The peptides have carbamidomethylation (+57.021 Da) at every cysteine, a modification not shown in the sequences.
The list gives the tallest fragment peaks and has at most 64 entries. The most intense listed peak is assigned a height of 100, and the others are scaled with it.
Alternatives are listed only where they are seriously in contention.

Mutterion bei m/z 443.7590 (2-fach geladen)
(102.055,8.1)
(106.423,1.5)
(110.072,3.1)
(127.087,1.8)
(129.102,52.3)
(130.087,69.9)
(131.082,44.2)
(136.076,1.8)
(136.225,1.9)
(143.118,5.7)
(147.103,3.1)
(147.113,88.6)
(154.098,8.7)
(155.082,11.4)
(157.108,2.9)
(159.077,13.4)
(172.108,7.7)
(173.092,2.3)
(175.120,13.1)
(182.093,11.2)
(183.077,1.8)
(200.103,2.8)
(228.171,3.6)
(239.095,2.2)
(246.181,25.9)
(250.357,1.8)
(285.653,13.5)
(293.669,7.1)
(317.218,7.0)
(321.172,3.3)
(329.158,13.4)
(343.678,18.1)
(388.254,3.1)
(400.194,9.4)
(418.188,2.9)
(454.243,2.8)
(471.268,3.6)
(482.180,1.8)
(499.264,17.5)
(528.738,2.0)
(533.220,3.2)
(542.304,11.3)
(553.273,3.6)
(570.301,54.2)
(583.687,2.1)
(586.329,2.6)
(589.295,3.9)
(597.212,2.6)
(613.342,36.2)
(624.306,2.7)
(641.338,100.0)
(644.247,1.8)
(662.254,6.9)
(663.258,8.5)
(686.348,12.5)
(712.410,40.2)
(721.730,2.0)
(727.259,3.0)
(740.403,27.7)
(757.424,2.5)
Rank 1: RGDAVAAVK 0.99
Modifications: none
Molecular formula: C37H67N13O12
Calculated monoisotopic mass: 885.5032 Da
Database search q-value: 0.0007
Ions assigned:
  147.113 y1
  246.181 y2
  317.218 y3
  388.254 y4
  329.158 b3
  400.194 b4
  499.264 b5
  570.301 b6
  285.653 b6 2+
  641.338 b7
  321.172 b7 2+
  740.403 b8
  129.102 y1-H2O
  130.087 y1-NH3
  228.171 y2-H2O
  553.273 b6-NH3
  624.306 b7-NH3
  471.268 a5
  542.304 a6
  613.342 a7
  712.410 a8

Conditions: Taxonomy: Oryza sativa. The study identifies proteins that bind the rice protein MHZ9 by immunoprecipitation and mass spectrometry. Ethylene-treated etiolated seedlings expressing GFP-MHZ9 were to be compared with wild-type seedlings as negative control. Recorded for this sample: material: etiolated seedlings; treatment: ethylene; dose: 10 μL/L; time: 8 h ethylene, 2-day-old seedlings; extract: GFP-Trap immunoprecipitation. Digestion protease: trypsin. Note that the instrument was Q Exactive.